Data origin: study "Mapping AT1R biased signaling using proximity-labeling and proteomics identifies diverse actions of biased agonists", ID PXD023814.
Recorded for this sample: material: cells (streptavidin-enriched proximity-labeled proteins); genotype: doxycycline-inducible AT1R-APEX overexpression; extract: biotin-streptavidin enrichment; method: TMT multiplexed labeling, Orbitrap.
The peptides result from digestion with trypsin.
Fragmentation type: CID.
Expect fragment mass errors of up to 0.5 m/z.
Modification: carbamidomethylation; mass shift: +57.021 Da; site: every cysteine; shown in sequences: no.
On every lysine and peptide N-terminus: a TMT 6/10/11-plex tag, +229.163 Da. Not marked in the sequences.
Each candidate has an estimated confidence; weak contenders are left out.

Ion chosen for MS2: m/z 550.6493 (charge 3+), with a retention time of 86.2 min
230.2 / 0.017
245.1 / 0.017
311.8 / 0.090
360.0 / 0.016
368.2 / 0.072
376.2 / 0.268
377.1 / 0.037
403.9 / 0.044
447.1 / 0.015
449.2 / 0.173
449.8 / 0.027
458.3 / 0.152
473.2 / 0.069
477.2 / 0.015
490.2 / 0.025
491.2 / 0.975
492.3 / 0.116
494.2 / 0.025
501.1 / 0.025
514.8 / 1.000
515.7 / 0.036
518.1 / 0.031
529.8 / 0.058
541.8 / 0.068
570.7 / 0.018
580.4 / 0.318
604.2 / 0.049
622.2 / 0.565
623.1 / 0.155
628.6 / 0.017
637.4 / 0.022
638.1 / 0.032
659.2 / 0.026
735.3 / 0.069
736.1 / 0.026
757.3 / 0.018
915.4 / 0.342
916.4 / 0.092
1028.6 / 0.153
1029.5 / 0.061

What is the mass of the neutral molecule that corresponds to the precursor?
Taking the proton mass 1.00728 off the m/z and then multiplying by 3 gives 1648.926 Da.

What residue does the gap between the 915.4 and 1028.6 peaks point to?
Between the peaks lies a gap of 113.2, matching leucine or isoleucine (L/I), for which the residue mass is 113.1.

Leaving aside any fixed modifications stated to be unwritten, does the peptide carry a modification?
No modification to report.

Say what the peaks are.
376.2  y1+ +K
491.2  y2+ +D
622.2  y3+ +M
311.8  y3++
735.3  y4+ +L
368.2  y4++
403.9  y5++ +A
915.4  b6+
458.3  b6++
1028.6  b7+ +L
514.8  b7++
580.4  b8++ +M
473.2  y2-H2O+
604.2  y3-H2O+
449.2  b6-H2O++
377.1  y1+ 13C
492.3  y2+ 13C
623.1  y3+ 13C
736.1  y4+ 13C
916.4  b6+ 13C
1029.5  b7+ 13C

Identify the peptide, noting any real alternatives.
LIDWSALMDK (confidence 99%)